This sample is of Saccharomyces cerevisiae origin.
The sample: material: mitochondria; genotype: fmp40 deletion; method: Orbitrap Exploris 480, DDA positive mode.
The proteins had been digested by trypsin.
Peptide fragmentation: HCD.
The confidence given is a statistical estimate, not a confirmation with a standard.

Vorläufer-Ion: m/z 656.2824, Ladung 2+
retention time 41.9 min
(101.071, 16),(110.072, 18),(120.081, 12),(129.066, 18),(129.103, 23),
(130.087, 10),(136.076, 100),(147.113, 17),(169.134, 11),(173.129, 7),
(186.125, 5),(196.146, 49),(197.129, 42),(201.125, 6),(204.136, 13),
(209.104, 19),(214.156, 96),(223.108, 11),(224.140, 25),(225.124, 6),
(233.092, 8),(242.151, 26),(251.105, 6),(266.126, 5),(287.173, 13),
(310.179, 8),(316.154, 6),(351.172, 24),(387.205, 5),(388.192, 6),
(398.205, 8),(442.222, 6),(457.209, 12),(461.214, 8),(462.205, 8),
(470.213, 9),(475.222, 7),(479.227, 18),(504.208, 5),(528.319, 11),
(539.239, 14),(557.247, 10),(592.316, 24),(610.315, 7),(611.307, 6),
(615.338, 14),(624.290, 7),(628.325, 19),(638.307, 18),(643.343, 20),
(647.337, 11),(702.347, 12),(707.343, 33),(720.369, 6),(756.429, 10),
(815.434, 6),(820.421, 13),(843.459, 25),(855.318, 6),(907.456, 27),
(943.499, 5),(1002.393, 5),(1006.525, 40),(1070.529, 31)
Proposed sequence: not identified
Observed mass: 1310.550 Da